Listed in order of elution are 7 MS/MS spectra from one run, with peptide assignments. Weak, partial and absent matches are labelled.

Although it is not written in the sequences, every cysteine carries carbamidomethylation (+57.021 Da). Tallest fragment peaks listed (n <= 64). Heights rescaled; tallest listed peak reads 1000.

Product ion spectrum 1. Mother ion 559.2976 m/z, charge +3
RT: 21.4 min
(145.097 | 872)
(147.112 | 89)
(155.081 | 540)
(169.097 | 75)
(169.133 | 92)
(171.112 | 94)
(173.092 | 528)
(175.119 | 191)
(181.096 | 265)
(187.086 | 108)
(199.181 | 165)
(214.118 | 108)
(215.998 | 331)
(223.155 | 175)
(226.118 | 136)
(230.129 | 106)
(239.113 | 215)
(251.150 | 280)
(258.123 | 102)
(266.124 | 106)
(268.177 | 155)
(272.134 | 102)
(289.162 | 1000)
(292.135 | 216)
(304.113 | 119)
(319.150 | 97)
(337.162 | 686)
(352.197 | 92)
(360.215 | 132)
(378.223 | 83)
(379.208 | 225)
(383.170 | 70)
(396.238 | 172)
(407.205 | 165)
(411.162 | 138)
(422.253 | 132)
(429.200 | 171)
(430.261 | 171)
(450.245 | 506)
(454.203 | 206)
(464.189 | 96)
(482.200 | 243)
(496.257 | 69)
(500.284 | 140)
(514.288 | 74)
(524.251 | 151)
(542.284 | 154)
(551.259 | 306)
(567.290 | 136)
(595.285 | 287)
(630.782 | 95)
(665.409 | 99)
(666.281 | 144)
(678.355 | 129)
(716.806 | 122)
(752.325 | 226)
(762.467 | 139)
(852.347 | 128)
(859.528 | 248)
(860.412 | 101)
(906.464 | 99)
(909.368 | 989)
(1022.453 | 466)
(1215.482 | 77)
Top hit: YQEEAPVPPPKPAPR, probability 0.90
PTMs: none
Chemical formula: C77H118N20O22
Fragment ions: y1 at 175.12; b2 at 292.14; y4-H2O at 422.25; y8++ at 430.26; y6 at 665.41; y7 at 762.47; y8 at 859.53

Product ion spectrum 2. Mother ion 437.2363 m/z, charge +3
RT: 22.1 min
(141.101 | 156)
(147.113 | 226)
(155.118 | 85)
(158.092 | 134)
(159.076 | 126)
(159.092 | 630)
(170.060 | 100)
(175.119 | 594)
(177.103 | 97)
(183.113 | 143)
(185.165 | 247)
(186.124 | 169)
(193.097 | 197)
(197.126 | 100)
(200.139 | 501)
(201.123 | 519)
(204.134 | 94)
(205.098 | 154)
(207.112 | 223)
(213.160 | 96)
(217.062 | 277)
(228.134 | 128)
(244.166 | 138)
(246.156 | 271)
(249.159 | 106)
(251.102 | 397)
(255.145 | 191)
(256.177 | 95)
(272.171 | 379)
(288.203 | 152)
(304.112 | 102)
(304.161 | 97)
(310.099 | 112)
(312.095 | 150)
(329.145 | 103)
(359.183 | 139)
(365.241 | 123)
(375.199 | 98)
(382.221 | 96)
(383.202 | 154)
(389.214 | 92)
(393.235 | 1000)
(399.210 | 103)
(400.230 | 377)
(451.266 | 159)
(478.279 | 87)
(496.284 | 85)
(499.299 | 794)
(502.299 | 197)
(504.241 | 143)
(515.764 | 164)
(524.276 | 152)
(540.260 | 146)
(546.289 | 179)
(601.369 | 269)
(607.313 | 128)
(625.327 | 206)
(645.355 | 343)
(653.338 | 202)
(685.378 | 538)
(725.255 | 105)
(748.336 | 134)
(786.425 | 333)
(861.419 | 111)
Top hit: RVHMTWVQPR, probability 0.99
PTMs: none
Chemical formula: C58H92N20O13S
Fragment ions: y1-NH3 at 158.09; imm(W) at 159.09; y1 at 175.12; int. VQ-CO at 200.14; int. VQ at 228.13; y2-NH3 at 255.15; b2 at 256.18; y2 at 272.17; b5-H2O++ at 304.16; a3 at 365.24; y3-H2O at 382.22; y3-NH3 at 383.20; b3 at 393.24; y3 at 400.23; a4 at 496.28; y4 at 499.30; b4 at 524.28; b5-H2O at 607.31; b5 at 625.33; y5 at 685.38; y6 at 786.43

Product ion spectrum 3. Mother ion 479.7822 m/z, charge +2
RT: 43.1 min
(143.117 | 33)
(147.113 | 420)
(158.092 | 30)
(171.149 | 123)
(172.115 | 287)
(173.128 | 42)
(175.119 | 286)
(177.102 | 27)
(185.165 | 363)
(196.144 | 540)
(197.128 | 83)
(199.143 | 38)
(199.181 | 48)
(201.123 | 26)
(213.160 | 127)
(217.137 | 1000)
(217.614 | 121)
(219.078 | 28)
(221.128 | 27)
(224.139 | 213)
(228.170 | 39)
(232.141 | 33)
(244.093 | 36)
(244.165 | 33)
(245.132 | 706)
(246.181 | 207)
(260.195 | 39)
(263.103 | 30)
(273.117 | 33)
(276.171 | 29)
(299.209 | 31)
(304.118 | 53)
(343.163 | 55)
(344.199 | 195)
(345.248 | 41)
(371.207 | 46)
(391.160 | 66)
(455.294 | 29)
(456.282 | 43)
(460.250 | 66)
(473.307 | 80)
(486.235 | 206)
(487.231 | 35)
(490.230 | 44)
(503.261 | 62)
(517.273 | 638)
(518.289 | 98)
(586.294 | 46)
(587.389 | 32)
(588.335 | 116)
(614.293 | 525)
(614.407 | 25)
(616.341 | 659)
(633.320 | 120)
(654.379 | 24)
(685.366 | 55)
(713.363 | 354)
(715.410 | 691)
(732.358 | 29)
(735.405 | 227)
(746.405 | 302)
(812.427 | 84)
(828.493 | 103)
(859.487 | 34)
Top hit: VILDEITR, probability 0.90
PTMs: none
Chemical formula: C42H75N11O14
Fragment ions: y1-NH3 at 158.09; y1 at 175.12; a2 at 185.17; b2 at 213.16; y4 at 518.29; y5 at 633.32; y6 at 746.41; y7 at 859.49

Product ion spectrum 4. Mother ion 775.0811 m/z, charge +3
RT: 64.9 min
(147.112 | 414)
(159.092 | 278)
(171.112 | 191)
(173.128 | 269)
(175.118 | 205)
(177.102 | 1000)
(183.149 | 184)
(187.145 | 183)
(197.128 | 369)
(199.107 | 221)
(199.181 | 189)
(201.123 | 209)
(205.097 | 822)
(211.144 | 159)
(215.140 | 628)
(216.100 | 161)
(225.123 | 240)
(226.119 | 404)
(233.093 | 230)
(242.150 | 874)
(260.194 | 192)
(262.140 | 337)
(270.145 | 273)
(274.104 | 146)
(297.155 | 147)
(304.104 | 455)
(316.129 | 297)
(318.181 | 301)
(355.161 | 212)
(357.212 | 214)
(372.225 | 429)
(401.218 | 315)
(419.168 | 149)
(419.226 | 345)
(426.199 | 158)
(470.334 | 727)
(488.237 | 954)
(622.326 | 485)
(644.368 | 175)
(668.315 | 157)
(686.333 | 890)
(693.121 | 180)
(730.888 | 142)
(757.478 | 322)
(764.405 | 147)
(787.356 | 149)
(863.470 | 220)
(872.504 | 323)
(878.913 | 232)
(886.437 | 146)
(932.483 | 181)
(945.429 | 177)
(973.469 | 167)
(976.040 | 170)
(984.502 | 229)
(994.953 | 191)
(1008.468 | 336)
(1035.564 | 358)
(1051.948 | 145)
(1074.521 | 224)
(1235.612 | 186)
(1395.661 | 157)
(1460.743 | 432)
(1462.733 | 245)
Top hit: LQSQAVHVPQEAYDSSLPLIK, probability 0.99
PTMs: none
Chemical formula: C104H167N27O33
Fragment ions: y1 at 147.11; y3++ at 187.15; b2-NH3 at 225.12; b2 at 242.15; y2 at 260.19; int. PQE at 355.16; int. PQEA at 426.20; y4 at 470.33; y13++ at 730.89; y7 at 757.48; b7 at 764.41; b8 at 863.47; y8 at 872.50; y9 at 1035.56; y13 at 1460.74

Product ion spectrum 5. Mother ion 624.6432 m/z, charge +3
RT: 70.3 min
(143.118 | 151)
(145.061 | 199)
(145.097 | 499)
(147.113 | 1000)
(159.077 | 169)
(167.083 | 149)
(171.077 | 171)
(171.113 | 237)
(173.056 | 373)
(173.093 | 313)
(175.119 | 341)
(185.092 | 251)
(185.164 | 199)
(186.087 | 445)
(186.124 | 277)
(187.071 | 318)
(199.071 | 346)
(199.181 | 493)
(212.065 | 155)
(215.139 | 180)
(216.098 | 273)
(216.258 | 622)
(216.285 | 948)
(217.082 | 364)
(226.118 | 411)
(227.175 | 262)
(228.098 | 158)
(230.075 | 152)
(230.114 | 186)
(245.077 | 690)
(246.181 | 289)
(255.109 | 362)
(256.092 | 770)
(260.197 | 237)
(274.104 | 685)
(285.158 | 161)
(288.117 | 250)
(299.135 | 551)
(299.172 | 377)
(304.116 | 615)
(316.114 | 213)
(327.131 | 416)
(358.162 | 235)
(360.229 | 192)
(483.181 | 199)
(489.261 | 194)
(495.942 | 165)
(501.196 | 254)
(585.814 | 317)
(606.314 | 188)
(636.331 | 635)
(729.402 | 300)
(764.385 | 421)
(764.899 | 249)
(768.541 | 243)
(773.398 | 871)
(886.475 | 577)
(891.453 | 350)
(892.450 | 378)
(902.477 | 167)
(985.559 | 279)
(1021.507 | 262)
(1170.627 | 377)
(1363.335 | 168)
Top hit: GDTADEIGQVLHFENVK, probability 0.99
PTMs: none
Chemical formula: C81H126N22O29
Fragment ions: a2 at 145.06; y1 at 147.11; b2 at 173.06; y2 at 246.18; b3-H2O at 256.09; b3 at 274.10; int. GQV at 285.16; int. DTA at 288.12; int. IGQ at 299.17; int. ADE at 316.11; b4-H2O at 327.13; int. DEI at 358.16; y3 at 360.23; y4 at 489.26; y10++ at 585.81; y5 at 636.33; y13++ at 764.39; y6 at 773.40; y7 at 886.48; y8 at 985.56; y10 at 1170.63

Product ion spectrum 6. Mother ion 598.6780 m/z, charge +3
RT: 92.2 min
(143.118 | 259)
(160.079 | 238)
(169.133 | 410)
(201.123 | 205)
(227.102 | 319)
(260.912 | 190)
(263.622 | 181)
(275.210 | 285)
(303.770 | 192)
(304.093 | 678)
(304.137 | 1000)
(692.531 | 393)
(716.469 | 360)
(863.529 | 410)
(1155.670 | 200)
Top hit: MTSTNLALVFGSALLKK, probability 0.60
Fragment ions: y2 at 275.21; y7 at 716.47; y8 at 863.53

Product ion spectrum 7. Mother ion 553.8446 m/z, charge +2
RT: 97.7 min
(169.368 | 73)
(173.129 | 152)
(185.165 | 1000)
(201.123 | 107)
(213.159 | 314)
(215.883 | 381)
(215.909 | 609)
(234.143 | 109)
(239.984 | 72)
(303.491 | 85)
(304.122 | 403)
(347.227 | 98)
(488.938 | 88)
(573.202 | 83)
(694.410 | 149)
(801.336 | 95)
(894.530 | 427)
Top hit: IVSLFSLLSK, probability 0.90
PTMs: none
Chemical formula: C53H91N11O14
Fragment ions: int. SL-CO at 173.13; a2 at 185.17; int. SL at 201.12; b2 at 213.16; y2 at 234.14; y3 at 347.23; y6 at 694.41; y8 at 894.53

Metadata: Source organism: Bos taurus. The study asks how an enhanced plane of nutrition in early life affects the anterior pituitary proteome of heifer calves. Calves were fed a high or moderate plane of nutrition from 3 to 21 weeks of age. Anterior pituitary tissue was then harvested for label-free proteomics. Recorded for this sample: material: anterior pituitary; time: 21 weeks of age. The proteins had been digested by trypsin. Setup: Q Exactive HF, HCD.